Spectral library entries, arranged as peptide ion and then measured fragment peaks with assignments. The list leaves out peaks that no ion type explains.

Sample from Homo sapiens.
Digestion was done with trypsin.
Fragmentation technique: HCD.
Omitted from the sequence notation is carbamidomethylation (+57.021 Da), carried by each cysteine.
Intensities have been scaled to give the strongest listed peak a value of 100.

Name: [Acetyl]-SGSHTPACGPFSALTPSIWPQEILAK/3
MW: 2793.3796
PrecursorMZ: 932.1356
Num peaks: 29
215.1391 9 int LT
280.1657 11 int PSI-H2O
298.1768 8 int PSI
331.2360 7 y3
468.2448 7 int PQEI
497.7061 14 b10²⁺
512.2106 22 b5
571.2393 17 b11²⁺
605.7512 46 b12-H2O²⁺
614.7556 12 b12²⁺
641.2668 36 b13-H2O²⁺
641.3642 28 y11²⁺
650.2736 7 b13²⁺
680.2991 17 b7
691.8871 11 y12²⁺
757.3387 24 b15²⁺
798.4727 56 y7
840.3286 28 b8
897.3509 40 b9
926.4644 9 precursor-NH3³⁺
984.5540 45 y8
1097.6400 10 y9
1141.4675 12 b11
1184.6708 11 y10
1281.7292 100 y11
1299.5428 20 b13
1382.7689 23 y12
1412.6238 14 b14
1513.6693 13 b15
Assignment confidence: 99%

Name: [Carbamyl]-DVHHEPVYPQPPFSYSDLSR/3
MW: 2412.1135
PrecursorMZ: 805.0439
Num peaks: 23
110.0714 84 immonium H
120.0808 29 immonium F
136.0754 76 immonium Y
175.1185 98 y1
198.1236 19 int PQ-CO
226.1180 87 int PQ
245.1271 20 y2-NH3
267.1082 23 int HE
331.1378 20 b5²⁺
375.2336 46 y3
379.6631 39 b6²⁺
395.1662 47 b3
429.1975 26 b7²⁺
503.2349 23 int VHHE
532.2240 40 b4
536.2593 37 y9²⁺
584.7847 100 y10²⁺
661.2654 84 b5
827.3896 39 y7
857.3828 22 b7
974.4522 27 y8
1071.5070 55 y9
1168.5638 53 y10
Assignment confidence: 99%